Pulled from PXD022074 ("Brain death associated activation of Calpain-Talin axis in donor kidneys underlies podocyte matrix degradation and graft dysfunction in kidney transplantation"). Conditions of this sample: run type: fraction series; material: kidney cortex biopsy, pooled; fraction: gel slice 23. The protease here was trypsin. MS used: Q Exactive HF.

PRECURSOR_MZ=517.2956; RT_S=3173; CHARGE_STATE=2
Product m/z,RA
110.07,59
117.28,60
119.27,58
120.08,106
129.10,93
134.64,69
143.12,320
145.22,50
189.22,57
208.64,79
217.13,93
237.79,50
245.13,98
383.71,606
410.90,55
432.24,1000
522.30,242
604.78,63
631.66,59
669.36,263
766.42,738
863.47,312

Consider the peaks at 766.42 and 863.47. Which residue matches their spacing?
The step is 97.05; proline (P) has residue mass 97.05 and matches it.

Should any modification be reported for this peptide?
None to report.

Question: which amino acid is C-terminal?
R, that is, arginine.

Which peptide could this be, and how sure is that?
AVPPFVFTR (99%)

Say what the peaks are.
120.08 Imm-F; 143.12 a2; 217.13 internal PF-CO; 245.13 internal PF; 383.71 y6++; 432.24 y7++; 522.30 y4; 669.36 y5; 766.42 y6; 863.47 y7

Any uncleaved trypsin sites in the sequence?
The peptide contains none.